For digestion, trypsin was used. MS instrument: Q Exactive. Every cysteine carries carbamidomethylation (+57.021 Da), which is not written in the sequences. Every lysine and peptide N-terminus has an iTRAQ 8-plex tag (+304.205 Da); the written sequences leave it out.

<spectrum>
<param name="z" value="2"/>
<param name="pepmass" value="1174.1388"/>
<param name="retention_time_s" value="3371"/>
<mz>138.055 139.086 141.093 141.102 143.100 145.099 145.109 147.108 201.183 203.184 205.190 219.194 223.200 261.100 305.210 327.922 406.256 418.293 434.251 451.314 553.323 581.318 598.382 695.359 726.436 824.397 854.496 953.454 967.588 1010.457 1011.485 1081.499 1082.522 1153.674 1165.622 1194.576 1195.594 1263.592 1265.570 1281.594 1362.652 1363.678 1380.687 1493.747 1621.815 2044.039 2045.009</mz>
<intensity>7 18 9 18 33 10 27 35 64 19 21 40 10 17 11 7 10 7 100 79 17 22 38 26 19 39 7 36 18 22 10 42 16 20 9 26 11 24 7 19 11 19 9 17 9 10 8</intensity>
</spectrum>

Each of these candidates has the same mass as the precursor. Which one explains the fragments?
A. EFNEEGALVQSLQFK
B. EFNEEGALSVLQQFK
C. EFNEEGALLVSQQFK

Selected: B, EFNEEGALSVLQQFK. b and y ions matched: 13 for A, 16 for B and 14 for C.

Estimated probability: 0.99
Peak identities:
305.210	whole tag
406.256	a1
434.251	b1
451.314	y1
553.323	a2
581.318	b2
598.382	y2
695.359	b3
726.436	y3
824.397	b4
854.496	y4
953.454	b5
967.588	y5
1010.457	b6
1081.499	b7
1153.674	y7
1165.622	precursor-NH3(2+)
1194.576	b8
1263.592	b9-H2O
1281.594	b9
1362.652	b10-H2O
1380.687	b10
1493.747	b11
1621.815	b12